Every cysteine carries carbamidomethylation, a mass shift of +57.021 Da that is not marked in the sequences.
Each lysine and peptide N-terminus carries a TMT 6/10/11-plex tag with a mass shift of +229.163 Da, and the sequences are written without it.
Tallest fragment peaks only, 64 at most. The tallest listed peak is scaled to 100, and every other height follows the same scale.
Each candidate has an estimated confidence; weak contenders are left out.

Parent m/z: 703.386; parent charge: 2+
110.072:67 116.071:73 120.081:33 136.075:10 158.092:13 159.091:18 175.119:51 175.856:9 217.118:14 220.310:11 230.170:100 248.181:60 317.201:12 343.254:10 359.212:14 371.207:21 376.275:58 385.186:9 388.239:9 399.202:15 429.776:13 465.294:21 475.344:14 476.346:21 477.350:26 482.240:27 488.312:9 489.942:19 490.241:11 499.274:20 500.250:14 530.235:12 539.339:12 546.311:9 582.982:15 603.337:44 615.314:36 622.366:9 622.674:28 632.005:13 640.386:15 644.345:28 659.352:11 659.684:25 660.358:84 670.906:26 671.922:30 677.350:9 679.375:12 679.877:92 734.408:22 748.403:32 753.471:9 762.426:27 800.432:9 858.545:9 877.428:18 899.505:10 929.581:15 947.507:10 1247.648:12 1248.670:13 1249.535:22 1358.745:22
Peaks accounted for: 175.12: y1, 762.43: y7, 359.21: b1, 644.35: b4, 800.43: b6, 899.51: b7, 158.09: y1-17, 490.24: y4-17, 388.24: a2, 120.08: imm(F), 230.17: intact tag
Peptide: EGLDVGVFNAR
Reliability: fairly high, 90%
Modified residues: only the fixed ones | Calculated monoisotopic mass: 1404.7564 Da | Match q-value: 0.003 | Source protein: 1-deoxy-D-xylulose-5-phosphate synthase (dxs, A0ABX6NLU3) | Species: Oceanidesulfovibrio marinus | Neutral mass: 1404.757 Da | Order taken from the database: G2-D4, V5-G6, F8-A10

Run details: Sample origin: Oceanidesulfovibrio marinus. Digest: trypsin. MS instrument: Q Exactive Plus | fragmentation: HCD.